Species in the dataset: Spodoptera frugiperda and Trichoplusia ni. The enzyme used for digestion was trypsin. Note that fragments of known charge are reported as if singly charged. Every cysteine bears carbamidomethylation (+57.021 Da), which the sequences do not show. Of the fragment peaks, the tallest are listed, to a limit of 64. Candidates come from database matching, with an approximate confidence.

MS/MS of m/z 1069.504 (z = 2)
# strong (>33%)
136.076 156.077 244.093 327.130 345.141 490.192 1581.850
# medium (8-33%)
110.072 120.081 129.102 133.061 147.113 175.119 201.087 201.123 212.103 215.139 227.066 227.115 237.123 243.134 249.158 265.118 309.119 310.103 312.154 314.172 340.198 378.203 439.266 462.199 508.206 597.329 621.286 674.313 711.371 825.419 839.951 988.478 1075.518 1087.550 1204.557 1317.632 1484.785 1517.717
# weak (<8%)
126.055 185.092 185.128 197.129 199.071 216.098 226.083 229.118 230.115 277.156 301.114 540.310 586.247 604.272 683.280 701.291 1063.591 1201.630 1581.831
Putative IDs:
1. DQTYLAELESYNNGTVLAH	0.99
Chemical formula: C93H140N24O34 | Calculated monoisotopic mass: 2136.9964 Da | Share of listed intensity explained: 72% | Backbone bonds with an ion: 16 of 18 | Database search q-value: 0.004 | From protein: SFRICE_015281 (SFRICE_015281, A0A2H1VZJ0) | Termini: one end was not made by the enzyme
Marked peaks: [(156.077, "y1"), (227.115, "y2"), (340.198, "y3"), (439.266, "y4"), (540.310, "y5"), (597.329, "y6"), (711.371, "y7"), (825.419, "y8"), (988.478, "y9"), (1075.518, "y10"), (1204.557, "y11"), (1317.632, "y12"), (1517.717, "y14"), (244.093, "b2"), (345.141, "b3"), (508.206, "b4"), (621.286, "b5"), (226.083, "b2-18"), (227.066, "b2-17"), (327.130, "b3-18"), (490.192, "b4-18"), (604.272, "b5-17"), (674.313, "b6-18"), (216.098, "a2"), (185.128, "internal LA"), (201.087, "internal AE"), (201.123, "internal TV"), (212.103, "internal QT-18"), (215.139, "internal EL-28"), (230.115, "internal QT"), (237.123, "internal TY-28"), (243.134, "internal EL"), (249.158, "internal YL-28"), (265.118, "internal TY"), (277.156, "internal YL"), (314.172, "internal LAE"), (378.203, "internal TYL"), (110.072, "immonium H"), (136.076, "immonium Y")]